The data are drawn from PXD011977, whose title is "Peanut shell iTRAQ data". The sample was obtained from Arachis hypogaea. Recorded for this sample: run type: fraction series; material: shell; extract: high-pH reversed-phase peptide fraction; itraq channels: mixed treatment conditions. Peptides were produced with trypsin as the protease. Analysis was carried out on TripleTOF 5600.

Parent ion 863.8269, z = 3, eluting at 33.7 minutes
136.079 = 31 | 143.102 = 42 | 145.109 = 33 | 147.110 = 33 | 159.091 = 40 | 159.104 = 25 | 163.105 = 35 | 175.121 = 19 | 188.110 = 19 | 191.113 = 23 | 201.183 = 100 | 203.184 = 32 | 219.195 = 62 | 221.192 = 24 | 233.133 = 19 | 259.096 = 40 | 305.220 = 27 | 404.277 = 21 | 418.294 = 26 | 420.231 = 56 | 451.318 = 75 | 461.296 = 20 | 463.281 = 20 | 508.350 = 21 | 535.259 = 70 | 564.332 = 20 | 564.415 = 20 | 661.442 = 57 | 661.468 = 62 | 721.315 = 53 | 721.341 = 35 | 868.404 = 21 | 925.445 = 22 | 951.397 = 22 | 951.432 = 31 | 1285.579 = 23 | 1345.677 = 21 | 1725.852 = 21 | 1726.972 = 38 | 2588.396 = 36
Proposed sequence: (itraq8)-DDADFTWEIVK(itraq8)PLK(itraq8) 90%
Molecular formula: C99[13C]21H189N26[15N]3O33 | Error: -1.1 ppm | Bond coverage: 6 of 13 | From protein: S-adenosylmethionine synthase (Ahy_B06g080772, A0A444YIX8) | Location: 375-388 | Measured neutral mass: 2588.459 Da
Assignments: 159.091 = immonium W | 451.318 = y_1 | 535.259 = b_2 | 564.415 = y_2 | 661.468 = y_3 | 721.341 = b_4 | 868.404 = b_5 | 951.432 = b_6-H2O